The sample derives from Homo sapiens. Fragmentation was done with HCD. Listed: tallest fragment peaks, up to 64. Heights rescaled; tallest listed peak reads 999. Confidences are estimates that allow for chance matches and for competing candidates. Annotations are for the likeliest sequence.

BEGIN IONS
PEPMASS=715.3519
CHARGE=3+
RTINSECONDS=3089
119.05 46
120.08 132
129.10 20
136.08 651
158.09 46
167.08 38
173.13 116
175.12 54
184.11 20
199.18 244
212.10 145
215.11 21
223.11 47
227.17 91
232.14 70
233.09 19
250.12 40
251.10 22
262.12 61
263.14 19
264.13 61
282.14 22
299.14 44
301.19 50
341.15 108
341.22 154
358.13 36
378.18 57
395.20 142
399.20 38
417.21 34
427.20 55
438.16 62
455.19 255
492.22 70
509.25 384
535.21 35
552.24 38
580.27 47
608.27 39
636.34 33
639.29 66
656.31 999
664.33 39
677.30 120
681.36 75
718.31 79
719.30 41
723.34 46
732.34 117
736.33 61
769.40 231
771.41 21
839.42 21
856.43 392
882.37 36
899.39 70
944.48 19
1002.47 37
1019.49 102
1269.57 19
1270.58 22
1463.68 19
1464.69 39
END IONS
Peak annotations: 175.12 -> y1 +R | 232.14 -> y2 +G | 395.20 -> y3 +Y | 509.25 -> y4 +N | 656.31 -> y5 +F | 769.40 -> y6 +I | 856.43 -> y7 +S | 1019.49 -> y8 +Y | 1269.57 -> y10 +SY | 1463.68 -> y12 +PP | 732.34 -> y12^2+ | 227.17 -> b2 +LL | 681.36 -> b6 | 158.09 -> y1-NH3 | 215.11 -> y2-NH3 | 378.18 -> y3-NH3 | 492.22 -> y4-NH3 | 639.29 -> y5-NH3 | 1002.47 -> y8-NH3 | 723.34 -> y12-H2O^2+ | 664.33 -> b6-NH3 | 944.48 -> b9-H2O | 199.18 -> a2 | 184.11 -> int PN-CO | 212.10 -> int PN | 223.11 -> int SY-CO | 233.09 -> int SY-H2O | 251.10 -> int SY | 262.12 -> int FN | 264.13 -> int PPS-H2O | 282.14 -> int PPS | 341.15 -> int PNE | 358.13 -> int NEN | 455.19 -> int PNEN | 552.24 -> int PNENP | 608.27 -> int PPSYY | 120.08 -> imm F | 136.08 -> imm Y | 1270.58 -> y10 isotope
First choice: LLPNENPPSYYSIFNYGR
Est. probability: 98%
Other possibilities: none
Modified residues: none
Theoretical neutral mass: 2143.0375 Da
Explained intensity: 79%
Cleavages seen: 11 of 17
From protein: Transmembrane protein 171 (TMEM171, Q8WVE6)
Protein's organism: Homo sapiens
Neutral mass: 2143.034 Da